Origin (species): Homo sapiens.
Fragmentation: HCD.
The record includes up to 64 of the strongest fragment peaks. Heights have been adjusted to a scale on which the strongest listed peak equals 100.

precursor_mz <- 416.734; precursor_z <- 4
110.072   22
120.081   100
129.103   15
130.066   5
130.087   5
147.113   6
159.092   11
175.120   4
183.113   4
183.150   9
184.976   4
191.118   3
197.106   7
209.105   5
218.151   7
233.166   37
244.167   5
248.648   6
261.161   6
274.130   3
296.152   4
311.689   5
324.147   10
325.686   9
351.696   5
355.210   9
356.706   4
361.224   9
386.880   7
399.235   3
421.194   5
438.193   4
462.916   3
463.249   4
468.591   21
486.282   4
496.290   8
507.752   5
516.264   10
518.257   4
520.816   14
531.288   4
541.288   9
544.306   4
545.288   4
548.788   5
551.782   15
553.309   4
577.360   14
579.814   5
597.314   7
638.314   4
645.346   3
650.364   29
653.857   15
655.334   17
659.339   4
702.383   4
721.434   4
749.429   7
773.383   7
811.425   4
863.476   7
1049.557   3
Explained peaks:
y1 +K: 147.113
y2 +A: 218.151
y3 +H: 355.210
y4 +W: 541.288
y5 +N: 655.334
y7 +GV: 811.425
y10²⁺ +REP: 597.314
y11²⁺ +L: 653.857
y12²⁺ +P: 702.383
y12³⁺: 468.591
y12⁴⁺: 351.696
b2 +LF: 261.161
y1-H2O: 129.103
y1-NH3: 130.087
y11-NH3²⁺: 645.346
b9-H2O²⁺: 496.290
b10-H2O²⁺: 553.309
a2: 233.166
int. HA: 209.105
int. WH-CO: 296.152
int. WH: 324.147
int. LRE: 399.235
int. NWH: 438.193
int. PLREPG: 650.364
immonium H: 110.072
immonium F: 120.081
immonium W: 159.092
Sequence: LFPLREPGVNWHAK
Conf.: 99%
Modified residues: none
Explained intensity: 63%
Bonds covered: 9 of 13
Protein: Opioid growth factor receptor (OGFR, Q9NZT2)
Precursor neutral mass: 1662.907 Da